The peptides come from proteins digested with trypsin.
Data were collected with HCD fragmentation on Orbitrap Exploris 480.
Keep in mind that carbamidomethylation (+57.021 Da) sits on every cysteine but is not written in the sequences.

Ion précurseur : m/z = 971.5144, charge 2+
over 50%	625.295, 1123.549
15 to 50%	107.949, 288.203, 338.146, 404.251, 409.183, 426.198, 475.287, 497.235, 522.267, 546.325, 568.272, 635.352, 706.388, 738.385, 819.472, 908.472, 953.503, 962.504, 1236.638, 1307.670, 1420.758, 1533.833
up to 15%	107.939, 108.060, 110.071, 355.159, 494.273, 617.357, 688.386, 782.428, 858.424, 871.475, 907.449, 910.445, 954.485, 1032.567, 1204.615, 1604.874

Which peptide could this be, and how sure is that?
EAHAIIAIPEDNKHDLR (confidence 0.95)

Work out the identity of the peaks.
110.07	imm H
288.20	y2
338.15	b3
409.18	b4
494.27	a5
522.27	b5
635.35	b6
706.39	b7
782.43	y6
819.47	b8
871.48	y15 2+
962.50	parent-H2O 2+
1123.55	y9
1236.64	y10
1307.67	y11
1420.76	y12
1533.83	y13
1604.87	y14